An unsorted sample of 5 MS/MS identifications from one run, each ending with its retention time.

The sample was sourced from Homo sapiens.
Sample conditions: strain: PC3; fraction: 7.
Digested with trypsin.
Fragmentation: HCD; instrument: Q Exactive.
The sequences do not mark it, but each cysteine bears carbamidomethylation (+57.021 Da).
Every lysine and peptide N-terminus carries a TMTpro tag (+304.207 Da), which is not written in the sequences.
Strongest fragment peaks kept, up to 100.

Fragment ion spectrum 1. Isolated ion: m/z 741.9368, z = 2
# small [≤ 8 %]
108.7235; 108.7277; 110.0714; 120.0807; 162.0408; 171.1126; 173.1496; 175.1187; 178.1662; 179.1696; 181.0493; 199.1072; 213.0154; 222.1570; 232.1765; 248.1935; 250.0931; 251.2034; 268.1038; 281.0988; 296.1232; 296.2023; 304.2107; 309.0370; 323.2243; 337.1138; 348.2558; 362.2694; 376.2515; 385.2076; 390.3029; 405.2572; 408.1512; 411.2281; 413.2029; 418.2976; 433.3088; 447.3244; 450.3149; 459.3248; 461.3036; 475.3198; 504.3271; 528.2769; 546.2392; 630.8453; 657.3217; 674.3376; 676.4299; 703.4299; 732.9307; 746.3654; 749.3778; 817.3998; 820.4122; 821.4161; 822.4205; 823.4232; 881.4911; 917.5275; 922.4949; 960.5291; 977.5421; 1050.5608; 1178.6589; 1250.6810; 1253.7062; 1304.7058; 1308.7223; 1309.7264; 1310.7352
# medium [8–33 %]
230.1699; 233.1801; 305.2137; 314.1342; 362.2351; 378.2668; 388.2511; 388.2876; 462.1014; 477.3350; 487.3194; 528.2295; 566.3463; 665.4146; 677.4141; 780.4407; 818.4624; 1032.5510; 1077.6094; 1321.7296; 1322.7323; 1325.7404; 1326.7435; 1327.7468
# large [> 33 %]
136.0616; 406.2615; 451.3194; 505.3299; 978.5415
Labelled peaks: 451.3194 is y1, 566.3463 is y2, 665.4146 is y3, 780.4407 is y4, 881.4911 is y5, 978.5415 is y6, 1077.6094 is y7, 406.2615 is b1, 505.3299 is b2, 703.4299 is b4, 818.4624 is b5, 917.5275 is b6, 1032.5510 is b7, 433.3088 is y1-H2O, 960.5291 is y6-H2O, 487.3194 is b2-H2O, 378.2668 is a1, 477.3350 is a2, 732.9307 is prec-H2O++, 171.1126 is internal-PT-CO, 199.1072 is internal-PT, 296.1232 is internal-PTD-H2O, 314.1342 is internal-PTD, 413.2029 is internal-VPTD, 528.2295 is internal-PTDVD, 305.2137 is intact tag
Best match: TVPTDVDK (near certain)
tR = 40.8 min

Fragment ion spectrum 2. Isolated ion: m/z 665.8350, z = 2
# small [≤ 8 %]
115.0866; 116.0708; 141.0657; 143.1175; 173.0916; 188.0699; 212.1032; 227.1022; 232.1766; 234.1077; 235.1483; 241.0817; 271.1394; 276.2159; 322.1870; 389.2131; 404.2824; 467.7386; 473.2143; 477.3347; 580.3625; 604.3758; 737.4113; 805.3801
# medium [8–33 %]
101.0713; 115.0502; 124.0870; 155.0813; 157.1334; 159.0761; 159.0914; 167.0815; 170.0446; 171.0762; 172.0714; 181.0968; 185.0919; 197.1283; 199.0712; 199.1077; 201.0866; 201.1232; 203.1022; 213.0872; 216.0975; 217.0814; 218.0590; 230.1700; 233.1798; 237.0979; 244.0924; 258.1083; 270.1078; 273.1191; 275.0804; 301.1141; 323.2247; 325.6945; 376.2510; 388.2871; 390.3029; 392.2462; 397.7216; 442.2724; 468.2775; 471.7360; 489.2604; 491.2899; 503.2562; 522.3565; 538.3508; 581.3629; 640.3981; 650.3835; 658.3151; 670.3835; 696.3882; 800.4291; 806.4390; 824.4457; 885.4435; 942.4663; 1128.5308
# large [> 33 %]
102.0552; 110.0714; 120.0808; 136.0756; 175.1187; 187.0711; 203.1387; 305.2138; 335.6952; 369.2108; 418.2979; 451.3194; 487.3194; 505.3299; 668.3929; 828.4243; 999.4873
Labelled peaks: 203.1387 is y2, 418.2979 is b1, 505.3299 is b2, 668.3929 is b3, 828.4243 is b4, 885.4435 is b5, 942.4663 is b6, 999.4873 is b7, 1128.5308 is b8, 487.3194 is b2-H2O, 650.3835 is b3-H2O, 390.3029 is a1, 477.3347 is a2, 640.3981 is a3, 800.4291 is a4, 172.0714 is internal-GGG, 244.0924 is internal-GGE, 258.1083 is internal-GEA, 275.0804 is internal-CGG, 301.1141 is internal-GGGE, 102.0552 is E immonium, 136.0756 is Y immonium, 305.2138 is intact tag
Best match: LSYCGGGEAL (near certain)
tR = 55.3 min

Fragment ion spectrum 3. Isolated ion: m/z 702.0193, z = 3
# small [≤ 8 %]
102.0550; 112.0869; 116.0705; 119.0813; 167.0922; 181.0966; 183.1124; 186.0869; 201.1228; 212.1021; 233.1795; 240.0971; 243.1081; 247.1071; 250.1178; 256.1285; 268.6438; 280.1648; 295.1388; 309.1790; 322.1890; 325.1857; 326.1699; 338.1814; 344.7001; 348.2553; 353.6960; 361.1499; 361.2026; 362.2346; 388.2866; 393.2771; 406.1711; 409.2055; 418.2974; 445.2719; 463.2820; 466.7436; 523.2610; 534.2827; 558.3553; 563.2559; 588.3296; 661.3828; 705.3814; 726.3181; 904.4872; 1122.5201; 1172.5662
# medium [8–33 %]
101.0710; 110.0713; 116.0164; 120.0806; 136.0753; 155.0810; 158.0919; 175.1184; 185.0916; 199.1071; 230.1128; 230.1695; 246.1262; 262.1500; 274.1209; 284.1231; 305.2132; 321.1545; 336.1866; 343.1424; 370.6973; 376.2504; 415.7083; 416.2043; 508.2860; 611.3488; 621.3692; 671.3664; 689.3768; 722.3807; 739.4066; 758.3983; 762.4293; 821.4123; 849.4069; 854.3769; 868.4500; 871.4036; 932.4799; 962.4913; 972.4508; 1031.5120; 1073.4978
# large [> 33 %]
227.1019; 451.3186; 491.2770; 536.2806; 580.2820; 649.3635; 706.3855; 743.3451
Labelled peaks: 175.1184 is y1, 338.1814 is y2, 523.2610 is y4, 580.2820 is y5, 743.3451 is y6, 871.4036 is y7, 972.4508 is y8, 1073.4978 is y9, 1172.5662 is y10, 376.2504 is b1, 536.2806 is b2, 649.3635 is b3, 706.3855 is b4, 932.4799 is b6, 158.0919 is y1-NH3, 321.1545 is y2-NH3, 563.2559 is y5-NH3, 726.3181 is y6-NH3, 854.3769 is y7-NH3, 348.2553 is a1, 508.2860 is a2, 621.3692 is a3, 904.4872 is a6, 243.1081 is internal-GGQ, 284.1231 is internal-GPE, 326.1699 is internal-PEV, 406.1711 is internal-QYGG, 101.0710 is Q immonium, 102.0550 is E immonium, 112.0869 is R-NH3 immonium, 136.0753 is Y immonium, 305.2132 is intact tag
Best match: ACLGPEVTTQYGGQYR (near certain)
tR = 47.0 min

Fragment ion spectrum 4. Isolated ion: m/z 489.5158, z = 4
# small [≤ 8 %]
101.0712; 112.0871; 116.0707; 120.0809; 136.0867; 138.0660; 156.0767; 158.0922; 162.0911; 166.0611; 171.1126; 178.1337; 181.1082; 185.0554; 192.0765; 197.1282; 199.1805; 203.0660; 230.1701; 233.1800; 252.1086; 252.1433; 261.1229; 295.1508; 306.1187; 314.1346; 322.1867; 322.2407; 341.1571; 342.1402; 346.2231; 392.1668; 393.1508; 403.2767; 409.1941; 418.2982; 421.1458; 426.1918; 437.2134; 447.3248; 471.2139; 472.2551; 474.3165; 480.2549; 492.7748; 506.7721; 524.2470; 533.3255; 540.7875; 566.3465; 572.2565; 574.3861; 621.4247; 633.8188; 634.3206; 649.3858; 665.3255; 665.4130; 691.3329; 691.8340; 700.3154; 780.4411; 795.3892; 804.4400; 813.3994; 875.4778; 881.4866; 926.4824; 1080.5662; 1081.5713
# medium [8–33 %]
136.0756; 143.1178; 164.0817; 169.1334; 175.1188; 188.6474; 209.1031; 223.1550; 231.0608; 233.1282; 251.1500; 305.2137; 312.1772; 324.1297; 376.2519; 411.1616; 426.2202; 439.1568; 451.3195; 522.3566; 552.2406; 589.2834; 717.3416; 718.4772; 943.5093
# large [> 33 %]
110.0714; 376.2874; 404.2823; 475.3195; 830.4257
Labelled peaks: 175.1188 is y1, 312.1772 is y2, 426.2202 is y3, 589.2834 is y4, 717.3416 is y5, 830.4257 is y6, 943.5093 is y7, 472.2551 is y7++, 1080.5662 is y8, 540.7875 is y8++, 633.8188 is y10++, 691.3329 is y11++, 404.2823 is b1, 475.3195 is b2, 574.3861 is b3, 804.4400 is b5, 875.4778 is b6, 506.7721 is b7++, 158.0922 is y1-NH3, 409.1941 is y3-NH3, 572.2565 is y4-NH3, 700.3154 is y5-NH3, 813.3994 is y6-NH3, 926.4824 is y7-NH3, 376.2874 is a1, 447.3248 is a2, 143.1178 is internal-AV-CO, 171.1126 is internal-AV, 181.1082 is internal-AH-CO, 203.0660 is internal-N[Deamidated]D-CO, 209.1031 is internal-AH, 223.1550 is internal-HL-CO, 231.0608 is internal-N[Deamidated]D, 251.1500 is internal-HL, 252.1086 is internal-NH, 322.1867 is internal-AHL, 324.1297 is internal-DAH, 437.2134 is internal-DAHL, 439.1568 is internal-N[Deamidated]DAH, 101.0712 is Q immonium, 110.0714 is H immonium, 112.0871 is R-NH3 immonium, 136.0756 is Y immonium, 305.2137 is intact tag, 634.3206 is y10++ iso1, 691.8340 is y11++ iso1, 1081.5713 is y8 iso1
Best match: VAVN[Deamidated]DAHLLQYNHR (near certain)
tR = 41.6 min

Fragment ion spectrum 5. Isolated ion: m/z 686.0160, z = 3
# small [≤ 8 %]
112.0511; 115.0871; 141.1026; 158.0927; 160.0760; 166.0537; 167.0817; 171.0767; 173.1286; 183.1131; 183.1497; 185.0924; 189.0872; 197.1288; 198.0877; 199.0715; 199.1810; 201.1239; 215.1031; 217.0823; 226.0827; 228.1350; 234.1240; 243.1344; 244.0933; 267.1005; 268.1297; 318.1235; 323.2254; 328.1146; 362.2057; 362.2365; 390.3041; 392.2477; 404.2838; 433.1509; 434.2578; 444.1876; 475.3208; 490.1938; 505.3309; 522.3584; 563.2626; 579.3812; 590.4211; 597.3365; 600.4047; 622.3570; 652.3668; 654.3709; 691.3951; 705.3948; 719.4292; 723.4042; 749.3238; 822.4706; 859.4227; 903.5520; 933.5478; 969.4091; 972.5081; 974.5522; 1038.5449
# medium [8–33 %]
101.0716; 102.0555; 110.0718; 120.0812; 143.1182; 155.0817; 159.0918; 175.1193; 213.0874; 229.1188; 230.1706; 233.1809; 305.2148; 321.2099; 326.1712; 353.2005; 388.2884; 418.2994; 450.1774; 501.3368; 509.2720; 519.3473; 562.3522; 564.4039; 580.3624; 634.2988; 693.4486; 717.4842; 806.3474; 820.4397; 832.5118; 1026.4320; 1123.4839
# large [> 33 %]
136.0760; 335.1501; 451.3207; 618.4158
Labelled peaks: 175.1193 is y1, 335.1501 is y2, 450.1774 is y3, 563.2626 is y4, 634.2988 is y5, 749.3238 is y6, 806.3474 is y7, 969.4091 is y8, 1026.4320 is y9, 1123.4839 is y10, 418.2994 is b1, 519.3473 is b2, 618.4158 is b3, 717.4842 is b4, 832.5118 is b5, 158.0927 is y1-NH3, 318.1235 is y2-NH3, 433.1509 is y3-NH3, 501.3368 is b2-H2O, 600.4047 is b3-H2O, 390.3041 is a1, 590.4211 is a3, 244.0933 is internal-GDA, 490.1938 is internal-PGYGD, 136.0760 is Y immonium, 305.2148 is intact tag
Best match: LTVVDTPGYGDAIN[Deamidated]CR (near certain)
tR = 56.4 min